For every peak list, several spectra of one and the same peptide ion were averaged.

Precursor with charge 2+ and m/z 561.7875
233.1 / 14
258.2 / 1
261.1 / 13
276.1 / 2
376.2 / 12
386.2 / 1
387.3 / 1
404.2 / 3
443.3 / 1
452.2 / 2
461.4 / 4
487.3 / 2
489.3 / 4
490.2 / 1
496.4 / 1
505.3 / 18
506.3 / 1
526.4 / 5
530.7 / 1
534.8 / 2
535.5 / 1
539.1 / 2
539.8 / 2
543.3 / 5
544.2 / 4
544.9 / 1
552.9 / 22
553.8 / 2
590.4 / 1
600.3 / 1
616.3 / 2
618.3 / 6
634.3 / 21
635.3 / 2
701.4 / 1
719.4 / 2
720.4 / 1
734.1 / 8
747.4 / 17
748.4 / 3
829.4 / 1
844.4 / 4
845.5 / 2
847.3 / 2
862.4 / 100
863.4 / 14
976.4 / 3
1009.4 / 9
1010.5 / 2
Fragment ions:
y3: 404.2
y4: 505.3
y5: 634.3
y6: 747.4
y7: 862.4
y8: 1009.4
b2: 261.1
b3: 376.2
b4: 489.3
b5: 618.3
b6: 719.4
b8: 976.4
y5-H2O: 616.3
y7-H2O: 844.4
a2: 233.1
precursor-H2O++: 552.9
b4 isotope: 490.2
y4 isotope: 506.3
y5 isotope: 635.3
b6 isotope: 720.4
y6 isotope: 748.4
y7-H2O isotope: 845.5
y7 isotope: 863.4
y8 isotope: 1010.5
Ranking:
- IFDLETQEK: near certain, 99%
Modifications: none
Chemical formula: C50H79N11O18
Explained intensity: 83%
From protein: Small ribosomal subunit protein RACK1 (cpc2, Q10281)
Residues: 258-266
Taxon: Schizosaccharomyces pombe

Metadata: The sample was prepared from Schizosaccharomyces pombe. Fragment ions were generated by CID. Fragment m/z values are accurate only to about 0.5.